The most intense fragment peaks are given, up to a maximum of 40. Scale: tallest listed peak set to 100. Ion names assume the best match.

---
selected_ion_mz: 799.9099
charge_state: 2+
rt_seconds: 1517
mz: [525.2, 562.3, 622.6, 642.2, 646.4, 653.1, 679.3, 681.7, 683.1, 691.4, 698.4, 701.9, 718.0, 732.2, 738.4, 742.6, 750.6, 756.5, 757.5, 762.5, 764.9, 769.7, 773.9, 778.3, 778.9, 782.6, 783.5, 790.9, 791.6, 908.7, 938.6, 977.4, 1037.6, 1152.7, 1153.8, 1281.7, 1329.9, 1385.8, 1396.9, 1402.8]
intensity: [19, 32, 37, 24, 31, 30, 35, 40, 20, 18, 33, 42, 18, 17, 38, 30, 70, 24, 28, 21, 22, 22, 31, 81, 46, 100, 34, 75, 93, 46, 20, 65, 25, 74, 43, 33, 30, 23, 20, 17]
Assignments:
790.9	precursor-H2O++
1152.7	b11+
750.6	y14++
977.4	y9+
908.7	b9+
1153.8	b11+ isotope
701.9	y13++
622.6	b6+
1281.7	b12+
698.4	b13++
562.3	y5+
1037.6	b10+
1385.8	y13-NH3+
691.4	y6+
1402.8	y13+
Matches:
* VPGRLVGQTEDENGK, 99%
Modifications: none | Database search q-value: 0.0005

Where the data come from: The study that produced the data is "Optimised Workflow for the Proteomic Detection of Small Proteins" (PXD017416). The sample is from Bacillus subtilis subsp. subtilis str. 168. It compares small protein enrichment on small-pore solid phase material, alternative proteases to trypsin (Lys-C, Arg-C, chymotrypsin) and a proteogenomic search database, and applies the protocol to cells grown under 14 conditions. Sample conditions: strain: 168 trp+; material: cells; extract: Lys-C digest; method: LTQ Orbitrap Elite, CID. Cleaved with trypsin. The technique used to fragment the peptides was CID. Fragment masses are of low resolution, good to about 0.5 m/z.